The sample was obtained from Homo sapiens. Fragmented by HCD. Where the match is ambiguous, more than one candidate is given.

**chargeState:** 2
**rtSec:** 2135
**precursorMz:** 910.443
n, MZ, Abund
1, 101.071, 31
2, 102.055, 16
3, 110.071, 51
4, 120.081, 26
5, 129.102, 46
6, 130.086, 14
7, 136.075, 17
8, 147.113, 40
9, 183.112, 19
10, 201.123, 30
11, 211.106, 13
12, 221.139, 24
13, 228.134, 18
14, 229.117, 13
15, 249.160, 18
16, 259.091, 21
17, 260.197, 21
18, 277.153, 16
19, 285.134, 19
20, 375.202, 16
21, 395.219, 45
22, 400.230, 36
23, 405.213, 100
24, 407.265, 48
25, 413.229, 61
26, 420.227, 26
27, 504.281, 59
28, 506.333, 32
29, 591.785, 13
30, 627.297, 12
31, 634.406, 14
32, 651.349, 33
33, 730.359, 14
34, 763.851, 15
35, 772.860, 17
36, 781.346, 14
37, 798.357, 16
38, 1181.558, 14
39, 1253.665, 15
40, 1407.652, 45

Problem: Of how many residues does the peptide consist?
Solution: 14 amino acid residues.

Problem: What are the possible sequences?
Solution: {"KFHPEHFVC[Carbamidomethyl]AFC[Carbamidomethyl]LK": "99%"}

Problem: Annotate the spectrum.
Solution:
| m/z | ion |
|---|---|
| 102.055 | Imm-E |
| 110.071 | Imm-H |
| 120.081 | Imm-F |
| 129.102 | y(1)-H2O+ |
| 130.086 | y(1)-NH3+ |
| 147.113 | y(1)+ |
| 260.197 | y(2)+ |
| 395.219 | b(3)-H2O+ |
| 413.229 | b(3)+ |
| 420.227 | y(3)+ |
| 627.297 | b(10)++ |
| 763.851 | y(12)-H2O++ |
| 772.860 | y(12)++ |
| 798.357 | y(6)+ |
| 1181.558 | y(9)+ |
| 1407.652 | y(11)+ |

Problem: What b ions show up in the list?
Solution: b3 and b10.

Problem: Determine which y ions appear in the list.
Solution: y1, y2, y3, y6, y9, y11 and y12.

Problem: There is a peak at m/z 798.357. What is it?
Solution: The ion at m/z 798.357 is y(6)+, corresponding to the last 6 residues (CAFCLK), charge 1+.

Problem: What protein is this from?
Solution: Paxillin (PXN, P49023), residues 553 to 566.